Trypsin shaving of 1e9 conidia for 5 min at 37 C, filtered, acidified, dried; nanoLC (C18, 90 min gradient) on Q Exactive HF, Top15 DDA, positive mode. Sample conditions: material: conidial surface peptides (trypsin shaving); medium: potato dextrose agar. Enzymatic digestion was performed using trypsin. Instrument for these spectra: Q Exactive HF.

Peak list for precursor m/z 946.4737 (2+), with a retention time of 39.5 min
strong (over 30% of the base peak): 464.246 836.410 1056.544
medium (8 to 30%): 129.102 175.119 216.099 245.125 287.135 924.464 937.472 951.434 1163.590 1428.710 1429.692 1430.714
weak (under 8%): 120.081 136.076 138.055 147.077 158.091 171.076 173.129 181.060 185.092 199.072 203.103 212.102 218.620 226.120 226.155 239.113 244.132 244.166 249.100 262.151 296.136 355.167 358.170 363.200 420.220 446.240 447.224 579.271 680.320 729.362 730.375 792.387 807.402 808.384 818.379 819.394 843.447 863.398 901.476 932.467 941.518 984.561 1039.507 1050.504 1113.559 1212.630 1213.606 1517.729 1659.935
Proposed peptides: {"SQAATNRLVDGVTDTTSR": "99%"}
Elemental formula: C75H130N26O31; Monoisotopic mass: 1890.9395 Da; Share of listed intensity explained: 71%; Bond coverage: 14 of 17; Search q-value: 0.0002; Precursor neutral mass: 1890.933 Da; Order not shown by the fragments: S1-Q2, T5-R7
Marked peaks: y1 = 175.119, y2 = 262.151, y3 = 363.200, y4 = 464.246, y5 = 579.271, y6 = 680.320, y8 = 836.410, y9 = 951.434, y10 = 1050.504, y11 = 1163.590, b2 = 216.099, b3 = 287.135, b4 = 358.170, b7 = 729.362, b9 = 941.518, b10 = 1056.544, b11 = 1113.559, b12 = 1212.630, b14 = 1428.710, y1-NH3 = 158.091, y2-NH3 = 245.125, y4-H2O = 446.240, y4-NH3 = 447.224, b2-NH3 = 199.072, b10-NH3 = 1039.507, prec-H2O++ = 937.472, internal TT-H2O = 185.092, internal TT = 203.103